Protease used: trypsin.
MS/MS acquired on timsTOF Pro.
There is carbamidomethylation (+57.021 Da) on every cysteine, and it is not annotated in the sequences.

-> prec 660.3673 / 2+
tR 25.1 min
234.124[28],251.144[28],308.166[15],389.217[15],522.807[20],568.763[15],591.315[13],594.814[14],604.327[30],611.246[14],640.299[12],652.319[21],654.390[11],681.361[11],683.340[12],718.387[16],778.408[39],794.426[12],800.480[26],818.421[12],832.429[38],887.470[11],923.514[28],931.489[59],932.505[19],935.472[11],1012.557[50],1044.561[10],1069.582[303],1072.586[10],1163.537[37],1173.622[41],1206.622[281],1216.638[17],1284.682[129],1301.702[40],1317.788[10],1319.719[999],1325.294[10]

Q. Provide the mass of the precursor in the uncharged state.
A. 1318.720 Da [(m/z − 1.00728) × 2].

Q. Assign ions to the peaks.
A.
800.480  y7
1012.557  y9
1069.582  y10
1206.622  y11
251.144  b2
308.166  b3
718.387  b7
832.429  b8
931.489  b9
1044.561  b10
1173.622  b11
594.814  y11-H2O 2+
1319.719  prec

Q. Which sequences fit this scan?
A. LHGPDVVNVLEK
Confidence: confident